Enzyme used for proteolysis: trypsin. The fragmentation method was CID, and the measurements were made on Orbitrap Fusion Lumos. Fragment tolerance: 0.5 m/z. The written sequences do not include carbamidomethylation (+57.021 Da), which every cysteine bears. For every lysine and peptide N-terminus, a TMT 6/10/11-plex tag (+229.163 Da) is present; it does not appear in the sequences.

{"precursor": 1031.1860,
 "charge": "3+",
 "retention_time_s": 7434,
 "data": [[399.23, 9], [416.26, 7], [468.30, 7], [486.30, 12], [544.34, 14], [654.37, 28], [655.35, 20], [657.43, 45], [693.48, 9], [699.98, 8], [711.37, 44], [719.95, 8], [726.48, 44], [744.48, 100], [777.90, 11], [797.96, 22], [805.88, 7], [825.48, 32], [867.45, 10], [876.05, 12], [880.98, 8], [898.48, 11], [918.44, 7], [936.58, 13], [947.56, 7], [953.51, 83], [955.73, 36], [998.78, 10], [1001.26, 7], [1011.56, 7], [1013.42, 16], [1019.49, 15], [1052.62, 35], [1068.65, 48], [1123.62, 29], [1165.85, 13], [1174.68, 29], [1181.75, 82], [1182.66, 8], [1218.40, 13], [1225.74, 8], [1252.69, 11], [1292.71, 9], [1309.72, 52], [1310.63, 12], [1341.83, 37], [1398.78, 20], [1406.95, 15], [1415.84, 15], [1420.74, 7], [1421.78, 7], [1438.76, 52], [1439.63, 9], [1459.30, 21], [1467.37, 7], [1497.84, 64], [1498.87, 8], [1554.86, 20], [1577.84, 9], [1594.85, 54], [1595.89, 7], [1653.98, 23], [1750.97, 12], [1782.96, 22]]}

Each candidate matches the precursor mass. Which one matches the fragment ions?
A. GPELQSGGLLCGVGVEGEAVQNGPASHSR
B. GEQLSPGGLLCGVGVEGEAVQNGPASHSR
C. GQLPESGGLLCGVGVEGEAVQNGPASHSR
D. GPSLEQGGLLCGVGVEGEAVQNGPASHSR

Answer: B
Matched fragment ions of the b and y series: 29 for A, 35 for B, 29 for C and 29 for D.

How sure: very high, 99%
Peak labels:
ion	m/z
y3	399.23
b2	416.26
y4-H2O	468.30
y4	486.30
b3	544.34
y6	654.37
b4	657.43
y7-H2O	693.48
b12²⁺	699.98
y7	711.37
y14²⁺	719.95
b5-H2O	726.48
b5	744.48
b14²⁺	777.90
y16²⁺	797.96
y8	825.48
y18²⁺	876.05
b7	898.48
y9	953.51
y19²⁺ or b8	955.73
b19-H2O²⁺	1011.56
y10	1052.62
b9	1068.65
y11	1123.62
y24-H2O²⁺	1165.85
y24²⁺	1174.68
b10	1181.75
b10 13C	1182.66
y25²⁺	1218.40
y12	1252.69
y13-NH3	1292.71
y13	1309.72
y13 13C	1310.63
b11	1341.83
b12	1398.78
b27-H2O²⁺	1406.95
b27²⁺	1415.84
y14-H2O	1420.74
y14-H2O 13C	1421.78
y14	1438.76
y14 13C	1439.63
b28²⁺	1459.30
b13	1497.84
b13 13C	1498.87
b14	1554.86
y16	1594.85
y16 13C	1595.89
b15	1653.98
y18	1750.97
b16	1782.96